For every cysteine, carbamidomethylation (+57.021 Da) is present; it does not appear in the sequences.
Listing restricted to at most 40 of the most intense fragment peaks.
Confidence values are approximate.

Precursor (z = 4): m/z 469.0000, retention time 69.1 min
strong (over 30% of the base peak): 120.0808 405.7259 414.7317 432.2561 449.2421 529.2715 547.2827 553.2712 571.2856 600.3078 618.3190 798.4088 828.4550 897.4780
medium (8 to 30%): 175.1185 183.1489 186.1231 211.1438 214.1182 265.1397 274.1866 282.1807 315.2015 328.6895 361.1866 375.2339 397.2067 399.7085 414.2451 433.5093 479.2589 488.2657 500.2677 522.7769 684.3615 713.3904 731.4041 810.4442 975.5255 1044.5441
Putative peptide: ERPTSLNVFPLADGTVR picked at isotope +1
Posterior probability: 90%
Alternatives: none
Elemental formula: C82H134N24O26 | Backbone bonds with an ion: 12 of 16 | Precursor neutral mass: 1871.971 Da (M+1 peak)
Ion assignments:
mz,ion
120.0808,immonium F
175.1185,y1
183.1489,int(PL-CO)
186.1231,int(NV-CO)
211.1438,int(PL)
214.1182,int(NV)
265.1397,y5-H2O++
274.1866,y2
282.1807,int(PLA)
361.1866,int(NVF)
375.2339,y3
397.2067,int(PLAD)
399.7085,b7++
405.7259,y8-H2O++
414.2451,y4-H2O
414.7317,y8++
432.2561,y4
449.2421,b8++
479.2589,y9-H2O++
488.2657,y9++
522.7769,b9++
529.2715,y5-H2O
547.2827,y5
553.2712,b5-H2O
571.2856,b5
600.3078,y6-H2O
618.3190,y6
684.3615,b6
713.3904,y7-H2O
731.4041,y7
798.4088,b7
810.4442,y8-H2O
828.4550,y8
897.4780,b8
975.5255,y9
1044.5441,b9

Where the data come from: Organism(s): Homo sapiens. The protein sample was treated with trypsin for digestion. For these spectra the fragmentation method was HCD.